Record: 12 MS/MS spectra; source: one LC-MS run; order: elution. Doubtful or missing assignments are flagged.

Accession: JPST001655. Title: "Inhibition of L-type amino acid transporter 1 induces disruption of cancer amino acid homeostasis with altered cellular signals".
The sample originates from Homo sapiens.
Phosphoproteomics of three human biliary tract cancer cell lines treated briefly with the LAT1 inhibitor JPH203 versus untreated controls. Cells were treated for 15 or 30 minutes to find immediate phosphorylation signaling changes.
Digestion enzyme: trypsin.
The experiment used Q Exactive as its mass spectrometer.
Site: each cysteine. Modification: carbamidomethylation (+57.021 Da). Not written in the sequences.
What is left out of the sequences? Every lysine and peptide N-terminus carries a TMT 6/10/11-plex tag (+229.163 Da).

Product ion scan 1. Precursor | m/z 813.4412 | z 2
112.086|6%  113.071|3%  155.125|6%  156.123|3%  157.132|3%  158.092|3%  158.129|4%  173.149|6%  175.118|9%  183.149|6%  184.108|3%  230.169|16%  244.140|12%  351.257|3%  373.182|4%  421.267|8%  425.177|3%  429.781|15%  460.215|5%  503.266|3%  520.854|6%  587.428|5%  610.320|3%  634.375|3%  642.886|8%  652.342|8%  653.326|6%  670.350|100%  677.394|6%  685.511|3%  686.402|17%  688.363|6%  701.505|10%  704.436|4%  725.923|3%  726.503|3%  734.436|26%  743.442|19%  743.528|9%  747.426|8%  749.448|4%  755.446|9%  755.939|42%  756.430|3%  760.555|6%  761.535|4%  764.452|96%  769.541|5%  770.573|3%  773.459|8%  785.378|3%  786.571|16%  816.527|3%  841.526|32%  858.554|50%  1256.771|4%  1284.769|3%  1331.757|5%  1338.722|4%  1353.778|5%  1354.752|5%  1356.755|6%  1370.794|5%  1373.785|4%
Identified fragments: y1 at 175.118 | b1 at 587.428 | b2 at 743.528 | b3 at 858.554 | b7 at 1284.769 | b7 2+ at 642.886 | y1-NH3 at 158.092 | y2-H3PO4 at 244.140 | y3-H3PO4 at 373.182 | y4-H3PO4 at 460.215 | y6-H3PO4 at 670.350 | y7-H3PO4 at 785.378 | b2-NH3 at 726.503 | b3-NH3 at 841.526 | b7-NH3 2+ at 634.375 | b8-H3PO4 at 1353.778 | b8-H3PO4 2+ at 677.394 | a7 at 1256.771 | p-H3PO4 2+ at 764.452 | imm R-NH3 at 112.086 | tag ion at 230.169
Sequence: KRDPISES[+79.9663]R
How sure: 0.99
Close rivals: none in contention
Formula: C60[13C]8H119N18[15N]2O23P
Calculated monoisotopic mass: 1624.8704 Da
Intensity explained: 55%
Cleavages seen: 5 of 8
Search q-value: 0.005
Measured neutral mass: 1624.868 Da

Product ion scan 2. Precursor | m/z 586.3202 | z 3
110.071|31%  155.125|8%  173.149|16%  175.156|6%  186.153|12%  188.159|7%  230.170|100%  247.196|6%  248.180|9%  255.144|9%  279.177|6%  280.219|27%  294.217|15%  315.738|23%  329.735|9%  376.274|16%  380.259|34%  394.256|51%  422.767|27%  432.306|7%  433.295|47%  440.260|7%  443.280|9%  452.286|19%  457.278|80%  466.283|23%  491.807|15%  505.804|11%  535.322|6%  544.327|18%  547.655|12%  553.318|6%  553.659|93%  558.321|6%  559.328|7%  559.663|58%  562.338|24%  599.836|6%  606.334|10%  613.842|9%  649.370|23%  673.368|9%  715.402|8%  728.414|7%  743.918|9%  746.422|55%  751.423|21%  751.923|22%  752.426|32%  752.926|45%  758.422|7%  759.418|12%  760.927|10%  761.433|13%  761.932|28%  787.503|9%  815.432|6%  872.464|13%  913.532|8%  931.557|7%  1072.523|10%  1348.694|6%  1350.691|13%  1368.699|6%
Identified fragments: y1 at 376.274 | y2 at 433.295 | y3 at 562.338 | y4 at 649.370 | y5 at 746.422 | b1 2+ at 294.217 | b2 2+ at 329.735 | b3 at 787.503 | b3 2+ at 394.256 | b4 2+ at 422.767 | y3-H2O at 544.327 | y5-H2O at 728.414 | y7-H3PO4 at 872.464 | b5-H3PO4 2+ at 457.278 | b6-H3PO4 2+ at 505.804 | b8-H3PO4 2+ at 613.842 | p-H3PO4 3+ at 553.659 | tag ion at 230.170
Sequence: KAEGS[+79.9663]PSEGK
How sure: 0.99
Close rivals: none in contention
Formula: C64[13C]12H129N15[15N]3O26P
Calculated monoisotopic mass: 1755.9377 Da
Intensity explained: 48%
Cleavages seen: 9 of 9
Measured neutral mass: 1755.939 Da

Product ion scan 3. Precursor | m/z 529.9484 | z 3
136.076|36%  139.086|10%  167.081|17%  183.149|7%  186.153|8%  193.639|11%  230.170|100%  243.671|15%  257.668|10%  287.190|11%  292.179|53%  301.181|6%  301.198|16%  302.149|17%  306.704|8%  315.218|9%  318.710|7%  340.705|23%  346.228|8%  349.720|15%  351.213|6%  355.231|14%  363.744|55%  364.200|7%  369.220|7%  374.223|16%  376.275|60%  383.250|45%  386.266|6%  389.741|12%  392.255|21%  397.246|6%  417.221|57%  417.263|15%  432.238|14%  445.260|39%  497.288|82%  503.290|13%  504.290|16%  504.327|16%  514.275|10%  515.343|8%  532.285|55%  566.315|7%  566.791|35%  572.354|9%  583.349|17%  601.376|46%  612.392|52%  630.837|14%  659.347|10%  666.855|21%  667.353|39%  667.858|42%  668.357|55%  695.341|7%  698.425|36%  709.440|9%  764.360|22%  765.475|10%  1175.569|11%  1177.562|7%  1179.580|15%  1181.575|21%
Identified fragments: y1 at 376.275 | y3 2+ at 315.218 | y4 2+ at 363.744 | b1 at 287.190 | b2 at 374.223 | b3 at 445.260 | y3-NH3 2+ at 306.704 | y4-NH3 2+ at 355.231 | a2 at 346.228 | a3 at 417.263 | p-H3PO4 3+ at 497.288 | int. PPR at 351.213 | imm Y at 136.076 | tag ion at 230.170
Sequence: GSASYS[+79.9663]PPRK
How sure: 0.80
Close rivals: GSASY[+79.9663]SPPRK (confidence 0.20)
These differ only in where the modification sits.
Measured neutral mass: 1586.823 Da

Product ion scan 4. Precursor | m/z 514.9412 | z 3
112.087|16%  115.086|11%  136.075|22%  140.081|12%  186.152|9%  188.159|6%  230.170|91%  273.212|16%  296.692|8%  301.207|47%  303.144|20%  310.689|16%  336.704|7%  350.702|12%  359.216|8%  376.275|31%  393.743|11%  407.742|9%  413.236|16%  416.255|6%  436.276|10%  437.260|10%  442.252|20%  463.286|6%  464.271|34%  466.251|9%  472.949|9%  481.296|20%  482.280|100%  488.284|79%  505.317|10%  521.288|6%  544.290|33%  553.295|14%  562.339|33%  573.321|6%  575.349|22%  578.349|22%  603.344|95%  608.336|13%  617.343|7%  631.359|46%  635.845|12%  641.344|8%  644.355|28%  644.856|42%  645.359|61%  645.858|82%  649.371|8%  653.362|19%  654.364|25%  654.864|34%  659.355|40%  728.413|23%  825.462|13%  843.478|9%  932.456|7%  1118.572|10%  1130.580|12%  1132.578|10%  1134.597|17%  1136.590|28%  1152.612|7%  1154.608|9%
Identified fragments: y1 at 376.275 | y2 at 505.317 | y3 at 562.339 | b1 at 301.207 | b2 at 464.271 | b3 2+ at 310.689 | b4 2+ at 359.216 | b5 2+ at 407.742 | y4-H3PO4 at 631.359 | y5-H3PO4 at 728.413 | y6-H3PO4 at 825.462 | y6-H3PO4 2+ at 413.236 | b3-NH3 at 603.344 | b4-NH3 2+ at 350.702 | b6-H3PO4 2+ at 442.252 | a1 at 273.212 | a2 at 436.276 | p-H3PO4 3+ at 482.280 | imm R-NH3 at 112.087 | imm Y at 136.075 | tag ion at 230.170
Sequence: AYRPPS[+79.9663]GEK
How sure: 0.99
Close rivals: none in contention
Formula: C60[13C]8H110N15[15N]2O21P
Calculated monoisotopic mass: 1541.8009 Da
Intensity explained: 45%
Cleavages seen: 8 of 8
Measured neutral mass: 1541.802 Da

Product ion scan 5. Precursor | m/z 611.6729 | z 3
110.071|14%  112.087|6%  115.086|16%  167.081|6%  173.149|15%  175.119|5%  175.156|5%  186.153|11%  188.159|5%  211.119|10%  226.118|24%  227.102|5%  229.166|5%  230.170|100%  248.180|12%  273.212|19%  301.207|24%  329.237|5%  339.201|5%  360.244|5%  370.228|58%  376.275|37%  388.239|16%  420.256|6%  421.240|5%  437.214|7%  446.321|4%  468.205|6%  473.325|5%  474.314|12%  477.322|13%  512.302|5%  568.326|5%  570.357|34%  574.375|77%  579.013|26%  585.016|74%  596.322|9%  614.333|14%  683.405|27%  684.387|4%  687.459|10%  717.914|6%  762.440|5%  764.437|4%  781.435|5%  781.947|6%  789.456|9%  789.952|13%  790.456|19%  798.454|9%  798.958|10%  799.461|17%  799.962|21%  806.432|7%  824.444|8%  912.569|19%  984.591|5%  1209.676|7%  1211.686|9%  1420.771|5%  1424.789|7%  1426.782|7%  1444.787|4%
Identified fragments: y1 at 376.275 | y2 at 477.322 | y3 at 574.375 | y4 at 687.459 | y6 at 912.569 | y8 2+ at 570.357 | y10 2+ at 683.405 | b1 at 301.207 | b2 at 468.205 | y11-H3PO4 2+ at 717.914 | b2-H3PO4 at 370.228 | b4-H3PO4 at 596.322 | a1 at 273.212 | p-H3PO4 3+ at 579.013 | int. PQI at 339.201 | imm R-NH3 at 112.087 | tag ion at 230.170
Sequence: AS[+79.9663]PEARPQIPTK
How sure: 0.90
Close rivals: none in contention
Formula: C72[13C]8H136N19[15N]2O25P
Calculated monoisotopic mass: 1831.9963 Da
Intensity explained: 50%
Cleavages seen: 8 of 11
Measured neutral mass: 1831.997 Da

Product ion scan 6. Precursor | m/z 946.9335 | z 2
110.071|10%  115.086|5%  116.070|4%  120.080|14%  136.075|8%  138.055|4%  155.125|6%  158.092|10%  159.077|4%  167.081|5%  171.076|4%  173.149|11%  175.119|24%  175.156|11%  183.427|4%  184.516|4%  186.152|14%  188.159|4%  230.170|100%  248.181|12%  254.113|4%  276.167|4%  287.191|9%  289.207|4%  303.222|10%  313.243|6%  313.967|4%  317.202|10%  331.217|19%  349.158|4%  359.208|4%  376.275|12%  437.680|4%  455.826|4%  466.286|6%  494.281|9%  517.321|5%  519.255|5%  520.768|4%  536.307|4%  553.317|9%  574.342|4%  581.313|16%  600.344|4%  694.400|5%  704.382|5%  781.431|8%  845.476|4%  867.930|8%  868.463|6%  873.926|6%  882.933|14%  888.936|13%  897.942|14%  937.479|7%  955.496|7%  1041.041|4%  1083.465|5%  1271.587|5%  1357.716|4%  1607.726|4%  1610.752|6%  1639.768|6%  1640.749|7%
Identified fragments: y1 at 175.119 | y2 at 276.167 | b1 at 331.217 | b2 at 494.281 | b3 at 581.313 | b4 at 694.400 | b5 at 781.431 | b6 at 868.463 | b7 at 955.496 | y1-NH3 at 158.092 | y5-H3PO4 at 519.255 | b7-H2O at 937.479 | a1 at 303.222 | a2 at 466.286 | a3 at 553.317 | p-H3PO4 2+ at 897.942 | imm F at 120.080 | imm Y at 136.075 | tag ion at 230.170
Sequence: TYSLSSSFSSS[+79.9663]SSTR
How sure: 0.30
Close rivals: TYSLSSSFSSSSS[+79.9663]TR (confidence 0.25); TYSLSSSFSSSS[+79.9663]STR (confidence 0.25); TYSLSSSFS[+79.9663]SSSSTR (confidence 0.05); another sequence or form (confidence 0.15)
These differ only in where the modification sits.
Measured neutral mass: 1891.852 Da

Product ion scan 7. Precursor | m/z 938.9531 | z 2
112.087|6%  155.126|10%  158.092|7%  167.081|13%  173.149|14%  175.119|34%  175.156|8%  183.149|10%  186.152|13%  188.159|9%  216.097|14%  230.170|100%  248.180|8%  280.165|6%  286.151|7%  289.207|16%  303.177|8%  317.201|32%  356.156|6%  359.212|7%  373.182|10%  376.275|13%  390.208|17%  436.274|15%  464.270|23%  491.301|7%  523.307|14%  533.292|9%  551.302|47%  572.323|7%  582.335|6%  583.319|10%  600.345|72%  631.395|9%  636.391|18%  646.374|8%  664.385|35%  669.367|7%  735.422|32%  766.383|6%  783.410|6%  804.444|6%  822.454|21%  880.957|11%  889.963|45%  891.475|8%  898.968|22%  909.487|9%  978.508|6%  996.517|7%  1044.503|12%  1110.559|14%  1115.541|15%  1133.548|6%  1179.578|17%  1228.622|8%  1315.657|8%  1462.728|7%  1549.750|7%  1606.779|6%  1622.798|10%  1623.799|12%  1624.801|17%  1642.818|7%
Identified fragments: y1 at 175.119 | y2 at 303.177 | y3 at 390.208 | y5 at 600.345 | b1 at 317.201 | b2 at 464.270 | b3 at 551.302 | b4 at 664.385 | b5 at 735.422 | b6 at 822.454 | b7 at 909.487 | b8 at 996.517 | b9 at 1110.559 | y1-NH3 at 158.092 | y2-NH3 at 286.151 | y3-NH3 at 373.182 | y5-H2O at 582.335 | y5-NH3 at 583.319 | y6-H3PO4 at 669.367 | y7-H3PO4 at 783.410 | y10-H3PO4 at 1044.503 | y11-H3PO4 at 1115.541 | y12-H3PO4 at 1228.622 | y13-H3PO4 at 1315.657 | y14-H3PO4 at 1462.728 | b3-H2O at 533.292 | b4-H2O at 646.374 | b6-H2O at 804.444 | b7-H2O at 891.475 | b8-H2O at 978.508 | b10-H3PO4 at 1179.578 | a1 at 289.207 | a2 at 436.274 | a3 at 523.307 | a4 at 636.391 | p-H3PO4 2+ at 889.963 | int. SQ at 216.097 | imm R-NH3 at 112.087 | tag ion at 230.170
Sequence: SFSLASSSNS[+79.9663]PISQR
How sure: 0.99
Close rivals: none in contention
Formula: C73[13C]4H127N21[15N]O30P
Calculated monoisotopic mass: 1875.8931 Da
Intensity explained: 75%
Cleavages seen: 13 of 14
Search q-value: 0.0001
Measured neutral mass: 1875.892 Da

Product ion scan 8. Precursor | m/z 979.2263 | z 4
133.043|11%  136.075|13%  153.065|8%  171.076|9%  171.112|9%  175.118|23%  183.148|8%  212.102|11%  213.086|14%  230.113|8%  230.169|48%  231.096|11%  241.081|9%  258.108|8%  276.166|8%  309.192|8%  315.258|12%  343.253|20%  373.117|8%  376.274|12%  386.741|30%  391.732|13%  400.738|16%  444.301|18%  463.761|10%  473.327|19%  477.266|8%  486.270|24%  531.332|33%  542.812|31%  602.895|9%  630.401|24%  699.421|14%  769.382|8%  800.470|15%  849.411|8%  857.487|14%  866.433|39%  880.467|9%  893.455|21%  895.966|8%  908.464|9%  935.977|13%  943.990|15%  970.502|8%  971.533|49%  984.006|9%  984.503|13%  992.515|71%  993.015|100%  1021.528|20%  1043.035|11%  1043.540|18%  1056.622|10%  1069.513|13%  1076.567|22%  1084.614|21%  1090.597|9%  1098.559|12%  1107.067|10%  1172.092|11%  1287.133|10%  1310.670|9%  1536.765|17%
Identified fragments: y1 at 175.118 | y2 at 276.166 | y6 at 769.382 | y7 at 866.433 | y9 at 1076.567 | y11 at 1310.670 | y13 at 1536.765 | y16 2+ at 943.990 | y17 2+ at 992.515 | y18 2+ at 1043.035 | y19 2+ at 1107.067 | b1 at 343.253 | b2 at 444.301 | b3 at 531.332 | b4 at 630.401 | b8 at 1069.513 | y7-NH3 at 849.411 | y17-NH3 2+ at 984.006 | y19-NH3 2+ at 1098.559 | b5-H3PO4 at 699.421 | b6-H3PO4 at 800.470 | b7-H3PO4 at 857.487 | b8-H3PO4 at 971.533 | b9-H3PO4 at 1084.614 | a1 at 315.258 | int. QT-H2O at 212.102 | int. TE-H2O at 213.086 | int. QT at 230.113 | int. TE at 231.096 | int. EQ at 258.108 | imm C(cam) at 133.043 | imm Y at 136.075 | tag ion at 230.169 | y17-NH3 2+ M+1 at 984.503 | y17 2+ M+1 at 993.015 | y18 2+ M+1 at 1043.540
Sequence: ITSVS[+79.9663]TGNLCTEEQTPPPRPEAYPIPTQTYTR
How sure: 0.75
Close rivals: ITSVST[+79.9663]GNLCTEEQTPPPRPEAYPIPTQTYTR (confidence 0.20)
These differ only in where the modification sits.
Measured neutral mass: 3912.876 Da

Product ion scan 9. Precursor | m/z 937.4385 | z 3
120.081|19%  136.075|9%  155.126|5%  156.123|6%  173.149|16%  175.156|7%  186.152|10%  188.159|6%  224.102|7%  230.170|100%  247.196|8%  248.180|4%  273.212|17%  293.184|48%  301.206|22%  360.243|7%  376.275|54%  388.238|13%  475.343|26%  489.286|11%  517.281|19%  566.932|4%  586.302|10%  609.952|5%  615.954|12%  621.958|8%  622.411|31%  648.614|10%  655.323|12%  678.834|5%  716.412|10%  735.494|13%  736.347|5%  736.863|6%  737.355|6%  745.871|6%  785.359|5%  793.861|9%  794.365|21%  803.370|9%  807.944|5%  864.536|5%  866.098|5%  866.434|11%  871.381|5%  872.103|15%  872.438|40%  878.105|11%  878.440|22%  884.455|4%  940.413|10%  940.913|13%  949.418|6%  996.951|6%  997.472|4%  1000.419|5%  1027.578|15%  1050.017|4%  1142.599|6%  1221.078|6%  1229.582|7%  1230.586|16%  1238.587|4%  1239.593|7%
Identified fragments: y1 at 376.275 | y2 at 475.343 | y3 at 622.411 | y4 at 735.494 | y5 at 864.536 | b1 at 301.206 | b2 at 388.238 | b3 at 517.281 | b4-H3PO4 at 586.302 | b10-H3PO4 2+ at 745.871 | a1 at 273.212 | a2 at 360.243 | a3 at 489.286 | imm F at 120.081 | imm Y at 136.075 | tag ion at 230.170
Sequence: ASES[+79.9663]SSEEKDDY[+79.9663]EIFVK
How sure: 0.50
Close rivals: ASESS[+79.9663]SEEKDDY[+79.9663]EIFVK (confidence 0.25); ASESSS[+79.9663]EEKDDY[+79.9663]EIFVK (confidence 0.15)
These differ only in where the modification sits.
Measured neutral mass: 2809.294 Da

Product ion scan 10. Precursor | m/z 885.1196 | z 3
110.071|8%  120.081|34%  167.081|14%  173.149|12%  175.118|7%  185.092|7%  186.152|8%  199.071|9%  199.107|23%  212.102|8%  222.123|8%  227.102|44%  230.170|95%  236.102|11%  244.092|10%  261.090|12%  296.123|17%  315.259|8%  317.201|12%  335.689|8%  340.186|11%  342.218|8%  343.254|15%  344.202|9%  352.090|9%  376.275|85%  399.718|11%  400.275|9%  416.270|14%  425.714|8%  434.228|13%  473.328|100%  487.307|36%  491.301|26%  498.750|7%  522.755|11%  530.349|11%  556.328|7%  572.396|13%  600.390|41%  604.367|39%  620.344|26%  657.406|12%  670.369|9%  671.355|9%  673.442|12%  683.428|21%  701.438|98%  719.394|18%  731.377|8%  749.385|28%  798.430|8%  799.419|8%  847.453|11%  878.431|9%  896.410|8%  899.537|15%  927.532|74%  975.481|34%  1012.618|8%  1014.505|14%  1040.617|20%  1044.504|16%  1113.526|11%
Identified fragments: y1 at 376.275 | y2 at 491.301 | y3 at 620.344 | y4 at 749.385 | y5 at 878.431 | y6 at 975.481 | b1 at 343.254 | b2 at 400.275 | b3 at 487.307 | b4 at 600.390 | b5 at 701.438 | b7 at 927.532 | b8 at 1040.617 | y4-H2O at 731.377 | y7-H3PO4 at 1044.504 | y7-H3PO4 2+ at 522.755 | b5-H2O at 683.428 | a1 at 315.259 | a4 at 572.396 | a5 at 673.442 | a7 at 899.537 | a8 at 1012.618 | int. PS-H2O at 167.081 | int. PS at 185.092 | int. TP at 199.107 | int. PE at 227.102 | int. PEI at 340.186 | int. PSS[+79.9663] at 352.090 | tag ion at 230.170
Sequence: LGSLTPEIVSTPSS[+79.9663]PEEEDK
How sure: 0.80
Close rivals: LGSLTPEIVST[+79.9663]PSSPEEEDK (confidence 0.05); another sequence or form (confidence 0.15)
These differ only in where the modification sits.
Measured neutral mass: 2652.337 Da

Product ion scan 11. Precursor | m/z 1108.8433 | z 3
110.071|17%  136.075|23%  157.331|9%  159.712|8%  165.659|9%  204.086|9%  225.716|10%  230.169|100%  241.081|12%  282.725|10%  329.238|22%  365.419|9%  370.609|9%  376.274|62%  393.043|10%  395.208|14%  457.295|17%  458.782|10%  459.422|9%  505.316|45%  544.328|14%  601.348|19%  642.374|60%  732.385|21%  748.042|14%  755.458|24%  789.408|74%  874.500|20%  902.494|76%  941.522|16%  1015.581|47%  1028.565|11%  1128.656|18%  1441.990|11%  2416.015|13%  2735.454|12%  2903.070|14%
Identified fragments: y1 at 376.274 | y2 at 505.316 | y3 at 642.374 | y4 at 755.458 | y6 at 941.522 | b1 at 329.238 | b2 at 457.295 | b3 at 544.328 | b4 at 601.348 | b5 at 732.385 | b6 at 789.408 | b7 at 902.494 | b8 at 1015.581 | b9 at 1128.656 | a7 at 874.500 | imm H at 110.071 | imm Y at 136.075 | tag ion at 230.169
Sequence: VQSGMGLILQGYES[+79.9663]GS[+79.9663]EEEGEIHEK
How sure: 0.45
Close rivals: VQSGMGLILQGY[+79.9663]ESGS[+79.9663]EEEGEIHEK (confidence 0.25); VQSGMGLILQGY[+79.9663]ES[+79.9663]GSEEEGEIHEK (confidence 0.25)
These differ only in where the modification sits.
Measured neutral mass: 3323.508 Da

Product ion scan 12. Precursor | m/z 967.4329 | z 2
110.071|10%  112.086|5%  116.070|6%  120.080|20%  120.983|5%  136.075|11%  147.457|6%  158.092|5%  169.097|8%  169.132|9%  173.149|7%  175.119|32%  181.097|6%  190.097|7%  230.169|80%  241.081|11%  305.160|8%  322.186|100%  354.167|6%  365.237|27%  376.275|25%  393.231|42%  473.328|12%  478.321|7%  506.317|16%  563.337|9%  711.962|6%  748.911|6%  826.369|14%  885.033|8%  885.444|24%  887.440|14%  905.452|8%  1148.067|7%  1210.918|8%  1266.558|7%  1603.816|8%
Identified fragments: y1 at 175.119 | y2 at 322.186 | y7 at 885.444 | b1 at 393.231 | b2 at 506.317 | b3 at 563.337 | y1-NH3 at 158.092 | y2-NH3 at 305.160 | a1 at 365.237 | a2 at 478.321 | imm R-NH3 at 112.086 | imm F at 120.080 | imm Y at 136.075 | tag ion at 230.169
Sequence: YLGGS[+79.9663]M[+15.9949]DLSTFDFR
How sure: 0.90
Close rivals: none in contention
Formula: C80[13C]4H126N18[15N]O29PS
Calculated monoisotopic mass: 1932.8532 Da
Intensity explained: 65%
Cleavages seen: 6 of 13
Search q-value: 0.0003
Measured neutral mass: 1932.851 Da